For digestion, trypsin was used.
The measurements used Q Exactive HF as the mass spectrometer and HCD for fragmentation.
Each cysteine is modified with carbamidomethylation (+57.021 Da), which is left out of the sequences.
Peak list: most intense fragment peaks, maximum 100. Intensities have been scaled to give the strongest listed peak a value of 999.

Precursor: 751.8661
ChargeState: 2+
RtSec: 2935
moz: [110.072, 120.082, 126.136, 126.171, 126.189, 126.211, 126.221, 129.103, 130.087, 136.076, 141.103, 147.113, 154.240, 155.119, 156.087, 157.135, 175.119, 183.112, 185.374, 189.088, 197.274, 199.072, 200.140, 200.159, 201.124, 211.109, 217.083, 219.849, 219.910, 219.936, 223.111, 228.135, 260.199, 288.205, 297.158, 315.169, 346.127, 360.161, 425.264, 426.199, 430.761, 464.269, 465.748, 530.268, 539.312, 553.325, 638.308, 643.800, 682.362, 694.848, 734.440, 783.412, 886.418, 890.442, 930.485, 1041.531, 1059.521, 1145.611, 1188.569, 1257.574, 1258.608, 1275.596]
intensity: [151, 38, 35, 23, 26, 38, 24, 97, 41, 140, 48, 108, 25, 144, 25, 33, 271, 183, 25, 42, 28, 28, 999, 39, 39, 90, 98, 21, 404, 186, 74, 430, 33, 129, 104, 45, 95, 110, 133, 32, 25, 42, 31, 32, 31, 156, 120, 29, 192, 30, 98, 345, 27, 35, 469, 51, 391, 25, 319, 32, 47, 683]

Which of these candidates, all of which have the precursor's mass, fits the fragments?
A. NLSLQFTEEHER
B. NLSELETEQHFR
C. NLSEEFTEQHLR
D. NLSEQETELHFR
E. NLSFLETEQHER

Candidate C, NLSEEFTEQHLR. b and y ions with a match: 7 for A, 9 for B, 16 for C, 9 for D and 7 for E.

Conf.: 99%
Ions assigned:
175.119 → y1
288.205 → y2
425.264 → y3
553.325 → y4
682.362 → y5
783.412 → y6
930.485 → y7
465.748 → y7 2+
1059.521 → y8
530.268 → y8 2+
1188.569 → y9
1275.596 → y10
638.308 → y10 2+
694.848 → y11 2+
228.135 → b2
315.169 → b3
1041.531 → y8-H2O
1257.574 → y10-H2O
211.109 → b2-NH3
297.158 → b3-H2O
426.199 → b4-H2O
200.140 → a2
183.112 → internal LS-H2O
189.088 → internal SE-CO
199.072 → internal SE-H2O
201.124 → internal LS
217.083 → internal SE
346.127 → internal SEE
110.072 → imm. H
120.082 → imm. F